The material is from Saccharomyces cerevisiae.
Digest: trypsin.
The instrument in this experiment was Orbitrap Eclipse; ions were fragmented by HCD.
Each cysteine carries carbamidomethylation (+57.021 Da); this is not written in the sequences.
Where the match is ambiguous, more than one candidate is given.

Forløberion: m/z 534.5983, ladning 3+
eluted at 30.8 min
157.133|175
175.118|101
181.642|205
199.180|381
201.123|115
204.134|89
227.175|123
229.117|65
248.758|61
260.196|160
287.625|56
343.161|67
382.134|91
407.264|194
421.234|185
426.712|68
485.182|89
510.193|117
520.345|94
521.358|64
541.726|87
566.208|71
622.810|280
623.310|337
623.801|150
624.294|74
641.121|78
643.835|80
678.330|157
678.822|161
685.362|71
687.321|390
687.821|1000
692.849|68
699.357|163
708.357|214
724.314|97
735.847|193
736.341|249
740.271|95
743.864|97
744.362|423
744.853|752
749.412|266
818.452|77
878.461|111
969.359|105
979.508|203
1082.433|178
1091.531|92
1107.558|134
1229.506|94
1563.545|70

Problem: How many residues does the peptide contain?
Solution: Residues: 13.

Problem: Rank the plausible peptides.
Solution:
#1 IDEHQTENDLFIK | firm

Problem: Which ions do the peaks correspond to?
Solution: {"260.196": "y2", "407.264": "y3", "204.134": "y3++", "520.345": "y4", "749.412": "y6", "878.461": "y7", "979.508": "y8", "1107.558": "y9", "622.810": "y10++", "744.853": "y12++", "229.117": "b2", "724.314": "b6", "1082.433": "b9", "541.726": "b9++", "678.330": "y11-H2O++", "678.822": "y11-NH3++", "735.847": "y12-H2O++", "736.341": "y12-NH3++", "201.123": "a2", "343.161": "int. NDL", "382.134": "int. DEH", "510.193": "int. DEHQ", "623.310": "y10++ 13C"}

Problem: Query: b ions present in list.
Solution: b2, b6 and b9.

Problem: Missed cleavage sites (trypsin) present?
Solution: No site was missed.

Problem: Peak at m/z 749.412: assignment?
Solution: The identity of the m/z 749.412 peak is y6: the last 6 residues (NDLFIK), charge 1+.

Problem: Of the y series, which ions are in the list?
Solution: y2, y3, y4, y6, y7, y8, y9, y10 and y12.